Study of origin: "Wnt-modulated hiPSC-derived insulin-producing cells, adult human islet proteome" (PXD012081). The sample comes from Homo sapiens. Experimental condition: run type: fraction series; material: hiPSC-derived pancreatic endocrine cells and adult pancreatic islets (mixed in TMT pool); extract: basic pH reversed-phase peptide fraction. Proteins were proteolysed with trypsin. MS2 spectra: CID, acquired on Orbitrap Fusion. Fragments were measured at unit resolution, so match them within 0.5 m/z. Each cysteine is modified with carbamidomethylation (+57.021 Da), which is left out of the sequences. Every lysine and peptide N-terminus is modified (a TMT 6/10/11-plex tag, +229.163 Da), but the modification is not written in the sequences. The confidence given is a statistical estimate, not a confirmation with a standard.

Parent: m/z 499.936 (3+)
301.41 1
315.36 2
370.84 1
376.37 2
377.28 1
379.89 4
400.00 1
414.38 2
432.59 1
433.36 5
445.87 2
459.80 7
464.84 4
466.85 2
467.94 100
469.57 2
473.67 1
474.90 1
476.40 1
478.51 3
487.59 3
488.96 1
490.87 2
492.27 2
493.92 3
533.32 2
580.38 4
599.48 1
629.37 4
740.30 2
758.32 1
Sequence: VYHECFGK, 99%
PTMs: only the fixed ones; Chemical formula: C63[13C]8H106N14[15N]2O17S; Theoretical neutral mass: 1496.7852 Da; Bonds covered: 4 of 7; Protein match: Ski oncogene (SKI, P12755)
Fragment assignments: b5++ = 459.80, y2 = 433.36, y3 = 580.38, b4++ = 379.89, b3 = 629.37